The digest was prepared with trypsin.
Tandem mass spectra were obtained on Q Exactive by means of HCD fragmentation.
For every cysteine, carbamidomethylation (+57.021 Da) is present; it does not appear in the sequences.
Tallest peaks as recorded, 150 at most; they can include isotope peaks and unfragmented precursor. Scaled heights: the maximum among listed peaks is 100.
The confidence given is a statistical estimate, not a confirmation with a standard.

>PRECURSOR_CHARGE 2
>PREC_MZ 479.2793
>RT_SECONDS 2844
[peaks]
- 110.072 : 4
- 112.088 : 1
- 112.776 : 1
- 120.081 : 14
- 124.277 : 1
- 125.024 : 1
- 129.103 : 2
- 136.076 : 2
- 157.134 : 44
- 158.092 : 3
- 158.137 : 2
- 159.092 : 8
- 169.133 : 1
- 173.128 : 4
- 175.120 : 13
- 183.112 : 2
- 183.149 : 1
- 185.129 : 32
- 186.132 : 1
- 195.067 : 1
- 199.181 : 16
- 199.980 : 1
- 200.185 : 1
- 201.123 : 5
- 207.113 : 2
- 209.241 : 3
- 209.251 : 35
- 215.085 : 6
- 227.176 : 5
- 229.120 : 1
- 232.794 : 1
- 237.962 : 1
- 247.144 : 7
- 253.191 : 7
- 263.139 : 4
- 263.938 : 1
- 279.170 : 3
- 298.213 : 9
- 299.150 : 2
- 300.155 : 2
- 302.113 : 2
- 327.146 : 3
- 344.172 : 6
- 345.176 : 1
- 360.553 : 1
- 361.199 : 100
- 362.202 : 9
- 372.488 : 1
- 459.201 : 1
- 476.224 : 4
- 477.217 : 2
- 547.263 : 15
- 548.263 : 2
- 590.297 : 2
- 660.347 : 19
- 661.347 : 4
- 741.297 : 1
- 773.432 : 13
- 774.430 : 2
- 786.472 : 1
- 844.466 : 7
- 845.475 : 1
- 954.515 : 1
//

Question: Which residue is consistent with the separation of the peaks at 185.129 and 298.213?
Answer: The difference is 113.084, which corresponds to leucine or isoleucine (L/I), residue mass 113.084.

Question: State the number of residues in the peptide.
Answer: Residues: 8.

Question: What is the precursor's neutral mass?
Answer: 956.544 Da. Working: subtract the proton mass 1.00728 from the m/z, then multiply by 2.

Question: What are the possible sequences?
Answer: LALLADWR (99%)

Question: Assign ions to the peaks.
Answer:
- immonium R-NH3, 112.088
- a(2), 157.134
- y(1)-NH3, 158.092
- a(2) isotope, 158.137
- immonium W, 159.092
- y(1), 175.120
- b(2), 185.129
- b(2) isotope, 186.132
- internal-LL-CO, 199.181
- internal-LL-CO isotope, 200.185
- internal-LL, 227.176
- b(3), 298.213
- internal-LAD, 300.155
- internal-DW, 302.113
- y(2)-NH3, 344.172
- y(2)-NH3 isotope, 345.176
- y(2), 361.199
- y(2) isotope, 362.202
- y(3)-NH3, 459.201
- y(3), 476.224
- y(4), 547.263
- y(4) isotope, 548.263
- y(5), 660.347
- y(5) isotope, 661.347
- y(6), 773.432
- y(6) isotope, 774.430
- y(7), 844.466
- y(7) isotope, 845.475

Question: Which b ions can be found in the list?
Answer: b2 and b3.

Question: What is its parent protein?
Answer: UPF0160 protein MYG1, mitochondrial (A0A1I8IWH6), residues 353 to 360 (not unique: other genes encoding it, 5).

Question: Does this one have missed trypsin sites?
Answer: The peptide contains none.